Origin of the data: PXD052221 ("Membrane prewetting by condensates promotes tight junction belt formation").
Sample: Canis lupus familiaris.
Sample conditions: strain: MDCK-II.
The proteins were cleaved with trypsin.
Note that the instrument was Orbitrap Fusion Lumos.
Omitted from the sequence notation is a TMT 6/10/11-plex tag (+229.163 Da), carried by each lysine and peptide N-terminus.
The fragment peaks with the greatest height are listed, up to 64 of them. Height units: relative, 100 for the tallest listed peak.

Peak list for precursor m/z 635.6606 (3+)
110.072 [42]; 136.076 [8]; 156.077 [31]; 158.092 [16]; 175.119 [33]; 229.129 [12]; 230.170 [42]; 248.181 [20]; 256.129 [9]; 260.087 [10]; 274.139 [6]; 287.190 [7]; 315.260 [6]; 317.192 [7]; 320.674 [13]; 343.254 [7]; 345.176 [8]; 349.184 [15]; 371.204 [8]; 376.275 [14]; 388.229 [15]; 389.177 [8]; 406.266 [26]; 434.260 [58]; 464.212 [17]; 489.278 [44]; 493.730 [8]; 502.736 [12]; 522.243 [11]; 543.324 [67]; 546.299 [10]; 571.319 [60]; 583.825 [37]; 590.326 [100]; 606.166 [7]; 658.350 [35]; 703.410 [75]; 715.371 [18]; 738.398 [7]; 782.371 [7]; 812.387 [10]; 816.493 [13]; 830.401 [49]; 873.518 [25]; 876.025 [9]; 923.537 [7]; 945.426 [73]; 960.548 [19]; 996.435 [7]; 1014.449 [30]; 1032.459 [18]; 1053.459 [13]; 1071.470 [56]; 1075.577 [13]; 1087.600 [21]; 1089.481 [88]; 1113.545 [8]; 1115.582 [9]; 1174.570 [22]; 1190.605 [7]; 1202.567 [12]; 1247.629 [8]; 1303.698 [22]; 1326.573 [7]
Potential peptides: {"GFHSGDDSGLITTAAAR": "near certain"}
Formula: C78[13C]4H130N23[15N]O28
Calculated mass: 1903.9591 Da
Error: +0.5 ppm
Cleavages seen: 15 of 16
Residues the ladder does not order: none
What each peak is: imm(H) = 110.072; y1-17 = 158.092; y1 = 175.119; y2-17 = 229.129; cleaved tag = 230.170; internal-TTA-18 = 256.129; internal-SGD = 260.087; internal-TTA = 274.139; b1 = 287.190; y3 = 317.192; b4-18^2+ = 320.674; internal-TTAA = 345.176; b5-18^2+ = 349.184; y4-17 = 371.204; y4 = 388.229; a2 = 406.266; b2 = 434.260; b7-18^2+ = 464.212; y5 = 489.278; a3 = 543.324; b3 = 571.319; y6 = 590.326; b4 = 658.350; y7 = 703.410; b5 = 715.371; b6-18 = 812.387; y8 = 816.493; b6 = 830.401; y9 = 873.518; b7 = 945.426; y10 = 960.548; b8-18 = 1014.449; b8 = 1032.459; b9-18 = 1071.470; y11 = 1075.577; b9 = 1089.481; a10 = 1174.570; y12 = 1190.605; b10 = 1202.567; y13 = 1247.629